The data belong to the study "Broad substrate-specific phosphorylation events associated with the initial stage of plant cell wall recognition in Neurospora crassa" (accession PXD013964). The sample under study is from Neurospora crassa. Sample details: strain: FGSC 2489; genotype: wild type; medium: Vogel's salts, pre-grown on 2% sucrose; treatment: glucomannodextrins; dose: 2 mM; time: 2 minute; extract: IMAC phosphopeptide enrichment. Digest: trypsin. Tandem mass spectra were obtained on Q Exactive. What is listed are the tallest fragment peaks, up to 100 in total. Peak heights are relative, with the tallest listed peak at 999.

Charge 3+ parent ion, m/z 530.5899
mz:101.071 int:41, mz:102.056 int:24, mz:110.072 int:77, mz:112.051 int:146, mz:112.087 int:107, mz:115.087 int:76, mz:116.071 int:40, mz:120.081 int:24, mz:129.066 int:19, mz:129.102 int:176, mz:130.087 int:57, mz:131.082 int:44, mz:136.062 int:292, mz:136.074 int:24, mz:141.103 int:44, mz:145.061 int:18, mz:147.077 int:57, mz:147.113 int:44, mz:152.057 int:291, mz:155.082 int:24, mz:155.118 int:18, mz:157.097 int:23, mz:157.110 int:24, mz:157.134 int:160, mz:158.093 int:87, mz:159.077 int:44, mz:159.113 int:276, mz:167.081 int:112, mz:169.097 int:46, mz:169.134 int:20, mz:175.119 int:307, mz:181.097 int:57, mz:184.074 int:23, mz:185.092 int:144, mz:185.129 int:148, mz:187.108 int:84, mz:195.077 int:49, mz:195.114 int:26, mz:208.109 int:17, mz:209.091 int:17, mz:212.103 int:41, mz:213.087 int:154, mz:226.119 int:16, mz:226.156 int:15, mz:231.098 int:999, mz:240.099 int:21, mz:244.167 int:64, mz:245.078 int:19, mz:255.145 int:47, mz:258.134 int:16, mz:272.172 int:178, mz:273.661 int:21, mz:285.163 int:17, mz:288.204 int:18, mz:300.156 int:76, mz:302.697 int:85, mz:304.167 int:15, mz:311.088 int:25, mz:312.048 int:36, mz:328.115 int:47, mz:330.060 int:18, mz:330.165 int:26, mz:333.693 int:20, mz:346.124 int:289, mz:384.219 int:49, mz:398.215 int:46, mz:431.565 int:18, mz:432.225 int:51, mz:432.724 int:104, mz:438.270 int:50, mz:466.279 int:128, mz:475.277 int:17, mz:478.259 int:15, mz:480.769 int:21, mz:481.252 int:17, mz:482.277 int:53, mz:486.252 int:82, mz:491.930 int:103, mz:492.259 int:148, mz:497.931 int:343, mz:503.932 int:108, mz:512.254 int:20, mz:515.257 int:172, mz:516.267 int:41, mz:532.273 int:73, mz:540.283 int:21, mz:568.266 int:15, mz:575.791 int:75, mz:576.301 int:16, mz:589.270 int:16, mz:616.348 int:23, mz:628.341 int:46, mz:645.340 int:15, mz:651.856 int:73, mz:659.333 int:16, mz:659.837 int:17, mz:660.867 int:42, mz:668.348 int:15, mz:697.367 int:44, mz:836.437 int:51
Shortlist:
#1 QQRPRES(+79.97)LPNER (secure)
Mass error: +0.5 ppm | Matched intensity: 19% | Bonds covered: 6 of 11 | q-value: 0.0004 | Protein: Transcription factor (NCU10258, V5IPR6) | Species: Neurospora crassa | Precursor neutral mass: 1588.748 Da
Annotated peaks:
175.12,y1
515.26,y4
258.13,y4²⁺
628.34,y5
589.27,y9²⁺
333.69,b5²⁺
398.22,b6²⁺
157.11,y1-H2O
158.09,y1-NH3
697.37,y6-H3PO4
540.28,y9-H3PO4²⁺
240.10,b2-NH3
432.72,b7-H3PO4²⁺
659.33,b11-H3PO4²⁺
101.07,a1
497.93,parent-H3PO4³⁺
102.06,imm(E)
112.09,imm(R-NH3)
659.84,b11-H3PO4²⁺+i